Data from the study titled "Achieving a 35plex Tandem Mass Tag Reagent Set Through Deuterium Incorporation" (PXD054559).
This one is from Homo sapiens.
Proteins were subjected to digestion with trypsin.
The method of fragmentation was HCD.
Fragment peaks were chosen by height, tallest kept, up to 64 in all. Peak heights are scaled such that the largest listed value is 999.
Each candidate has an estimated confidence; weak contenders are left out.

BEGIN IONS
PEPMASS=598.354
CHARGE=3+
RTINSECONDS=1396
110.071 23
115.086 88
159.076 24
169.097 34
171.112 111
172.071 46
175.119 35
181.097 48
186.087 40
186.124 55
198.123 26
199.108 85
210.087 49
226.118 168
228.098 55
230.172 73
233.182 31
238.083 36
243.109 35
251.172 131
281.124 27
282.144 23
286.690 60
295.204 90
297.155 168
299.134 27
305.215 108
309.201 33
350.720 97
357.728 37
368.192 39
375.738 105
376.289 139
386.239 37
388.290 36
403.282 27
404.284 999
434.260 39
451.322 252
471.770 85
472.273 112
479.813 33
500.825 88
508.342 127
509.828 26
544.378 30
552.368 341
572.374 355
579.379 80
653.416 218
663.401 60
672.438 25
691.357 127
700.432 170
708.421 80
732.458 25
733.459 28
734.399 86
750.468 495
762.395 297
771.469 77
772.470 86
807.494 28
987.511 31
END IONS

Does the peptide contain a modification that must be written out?
Yes, it has a TMTpro tag on the N-terminus and a TMTpro tag on K12.

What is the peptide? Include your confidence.
(tmtpro)-VPAQANGTPTTK(tmtpro) (0.99)

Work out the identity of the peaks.
159.08 = internal GT | 169.10 = internal PA | 171.11 = internal TP-CO | 172.07 = internal NG | 181.10 = internal TP-H2O | 186.09 = internal AN | 199.11 = internal TP | 243.11 = internal ANG | 297.16 = internal PAQ | 305.22 = intact tag | 368.19 = internal PAQA | 375.74 = y(4)++ | 376.29 = a(1) | 404.28 = b(1) | 451.32 = y(1) | 544.38 = a(3) | 552.37 = y(2) | 572.37 = b(3) | 653.42 = y(3) | 672.44 = a(4) | 700.43 = b(4) | 732.46 = y(4)-H2O | 750.47 = y(4) | 771.47 = b(5)

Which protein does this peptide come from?
Myb-binding protein 1A (MYBBP1A, Q9BQG0), residues 1220 to 1231.